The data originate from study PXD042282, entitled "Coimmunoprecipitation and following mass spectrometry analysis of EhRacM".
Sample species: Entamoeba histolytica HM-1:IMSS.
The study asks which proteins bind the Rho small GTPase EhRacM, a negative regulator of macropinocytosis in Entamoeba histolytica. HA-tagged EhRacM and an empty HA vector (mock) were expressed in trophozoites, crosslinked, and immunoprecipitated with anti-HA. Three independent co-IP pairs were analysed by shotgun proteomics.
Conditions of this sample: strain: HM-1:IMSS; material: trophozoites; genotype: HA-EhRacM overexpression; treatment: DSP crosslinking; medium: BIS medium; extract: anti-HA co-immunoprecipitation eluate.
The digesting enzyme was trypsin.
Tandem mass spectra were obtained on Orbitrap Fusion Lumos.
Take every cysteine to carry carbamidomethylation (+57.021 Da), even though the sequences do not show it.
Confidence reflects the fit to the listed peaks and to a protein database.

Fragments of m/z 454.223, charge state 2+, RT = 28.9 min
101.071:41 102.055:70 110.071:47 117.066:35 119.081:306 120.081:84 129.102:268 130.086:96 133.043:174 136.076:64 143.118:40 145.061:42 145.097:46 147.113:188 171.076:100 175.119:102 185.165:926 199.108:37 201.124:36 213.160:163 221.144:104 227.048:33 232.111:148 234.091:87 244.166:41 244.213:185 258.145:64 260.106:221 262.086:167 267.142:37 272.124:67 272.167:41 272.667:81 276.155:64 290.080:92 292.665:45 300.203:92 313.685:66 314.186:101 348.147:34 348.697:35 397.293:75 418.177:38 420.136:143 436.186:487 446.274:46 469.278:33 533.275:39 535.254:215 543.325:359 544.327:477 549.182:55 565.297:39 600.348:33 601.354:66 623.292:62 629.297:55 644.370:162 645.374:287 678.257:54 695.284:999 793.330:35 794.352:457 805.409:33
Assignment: IVCVCEK
P(correct): 0.99
Close rivals: nothing close
Mods: only the fixed ones; Formula: C37H66N10O12S2; Monoisotopic mass: 906.4303 Da; Share of listed intensity explained: 57%; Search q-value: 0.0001; From protein: NAD(FAD)-dependent dehydrogenase, putative (EHI_099700, C4M6H3); Taxon: Entamoeba histolytica; Order not shown by the fragments: none
Fragment matches: 102.055 = imm(E) | 129.102 = y1-H2O | 130.086 = y1-NH3 | 133.043 = imm(C(cam)) | 147.113 = y1 | 185.165 = a2 | 213.160 = b2 | 232.111 = int. VC-CO | 258.145 = y2-H2O | 260.106 = int. VC | 262.086 = int. CE-CO | 276.155 = y2 | 290.080 = int. CE | 348.147 = y5++ | 418.177 = y3-H2O | 420.136 = int. CVC | 436.186 = y3 | 535.254 = y4 | 549.182 = int. CVCE | 678.257 = y5-NH3 | 695.284 = y5 | 794.352 = y6